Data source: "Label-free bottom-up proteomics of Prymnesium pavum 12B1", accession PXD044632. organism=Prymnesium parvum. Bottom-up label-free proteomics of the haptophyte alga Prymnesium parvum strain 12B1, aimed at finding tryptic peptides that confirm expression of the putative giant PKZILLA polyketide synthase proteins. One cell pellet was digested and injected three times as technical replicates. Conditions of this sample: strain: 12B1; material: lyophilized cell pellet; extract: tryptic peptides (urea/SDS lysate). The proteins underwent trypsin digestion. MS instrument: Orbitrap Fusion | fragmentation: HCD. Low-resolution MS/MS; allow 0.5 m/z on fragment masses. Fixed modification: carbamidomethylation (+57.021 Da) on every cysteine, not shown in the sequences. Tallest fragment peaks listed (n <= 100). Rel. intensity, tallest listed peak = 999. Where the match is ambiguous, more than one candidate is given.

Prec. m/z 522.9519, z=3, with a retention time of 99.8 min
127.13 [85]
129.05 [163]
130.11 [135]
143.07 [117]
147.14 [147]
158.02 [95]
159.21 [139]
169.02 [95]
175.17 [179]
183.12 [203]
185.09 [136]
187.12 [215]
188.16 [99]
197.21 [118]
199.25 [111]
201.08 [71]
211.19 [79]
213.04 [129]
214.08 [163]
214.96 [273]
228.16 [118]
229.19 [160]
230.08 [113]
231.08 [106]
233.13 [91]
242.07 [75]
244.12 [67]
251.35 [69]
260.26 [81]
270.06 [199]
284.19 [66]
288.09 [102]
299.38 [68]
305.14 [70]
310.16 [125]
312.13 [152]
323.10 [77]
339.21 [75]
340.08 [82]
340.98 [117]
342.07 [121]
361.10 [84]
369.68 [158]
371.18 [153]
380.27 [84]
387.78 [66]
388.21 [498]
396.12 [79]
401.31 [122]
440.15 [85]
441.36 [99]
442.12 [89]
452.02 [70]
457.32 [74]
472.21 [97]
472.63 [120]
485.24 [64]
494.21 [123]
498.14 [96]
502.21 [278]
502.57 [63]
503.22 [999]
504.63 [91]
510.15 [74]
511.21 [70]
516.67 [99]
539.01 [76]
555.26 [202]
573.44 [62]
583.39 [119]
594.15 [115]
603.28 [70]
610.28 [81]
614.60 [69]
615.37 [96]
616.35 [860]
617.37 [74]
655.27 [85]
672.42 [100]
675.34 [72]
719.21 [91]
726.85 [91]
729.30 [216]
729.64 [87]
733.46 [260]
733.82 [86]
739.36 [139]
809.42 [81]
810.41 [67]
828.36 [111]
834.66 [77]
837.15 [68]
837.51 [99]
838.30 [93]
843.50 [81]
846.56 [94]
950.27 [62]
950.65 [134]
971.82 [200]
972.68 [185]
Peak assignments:
y_1: 175.17
y_4: 388.21
y_5: 503.22
y_6: 616.35
b_2: 143.07
b_3: 242.07
b_5: 396.12
b_7: 610.28
b_8: 739.36
y_4-NH3: 371.18
y_5-H2O: 485.24
y_6 13C: 617.37
First choice: AAVGPDVEVILDGGVR
Match probability: 0.99
Modified residues: none | Chemical formula: C68H115N19O23 | Calculated monoisotopic mass: 1565.8413 Da | Mass error: -4.7 ppm | Matched intensity: 25% | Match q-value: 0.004 | Protein: FMN hydroxy acid dehydrogenase domain-containing protein (AB1Y20_012453, A0AB34ILC0)